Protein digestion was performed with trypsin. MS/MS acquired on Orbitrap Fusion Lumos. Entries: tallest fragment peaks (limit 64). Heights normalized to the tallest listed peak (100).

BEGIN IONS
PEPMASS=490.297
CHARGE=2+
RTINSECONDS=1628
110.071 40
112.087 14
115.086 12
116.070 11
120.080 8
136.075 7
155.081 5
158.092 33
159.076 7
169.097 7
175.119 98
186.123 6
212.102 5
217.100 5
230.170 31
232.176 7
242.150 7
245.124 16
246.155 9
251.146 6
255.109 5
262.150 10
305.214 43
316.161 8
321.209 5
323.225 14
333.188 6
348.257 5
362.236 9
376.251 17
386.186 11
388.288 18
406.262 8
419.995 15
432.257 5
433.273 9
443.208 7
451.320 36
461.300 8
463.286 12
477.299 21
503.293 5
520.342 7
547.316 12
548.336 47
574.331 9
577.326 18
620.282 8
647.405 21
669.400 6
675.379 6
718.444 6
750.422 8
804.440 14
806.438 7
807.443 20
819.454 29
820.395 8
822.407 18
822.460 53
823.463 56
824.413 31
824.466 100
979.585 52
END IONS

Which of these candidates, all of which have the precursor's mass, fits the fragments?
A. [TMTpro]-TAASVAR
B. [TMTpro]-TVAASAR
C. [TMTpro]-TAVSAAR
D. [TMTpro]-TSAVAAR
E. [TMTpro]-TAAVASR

[TMTpro]-TAAVASR (E).

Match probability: 0.99
Annotated peaks: {"immonium R-NH3": 112.087, "y1-NH3": 158.092, "y1": 175.119, "internal-AAV": 242.150, "y2-NH3": 245.124, "y2": 262.150, "whole tag": 305.214, "y3-NH3": 316.161, "y3": 333.188, "b1": 406.262, "y4": 432.257, "b2": 477.299, "y5": 503.293, "a3": 520.342, "b3": 548.336, "y6": 574.331, "b4": 647.405, "b5": 718.444, "precursor": 979.585}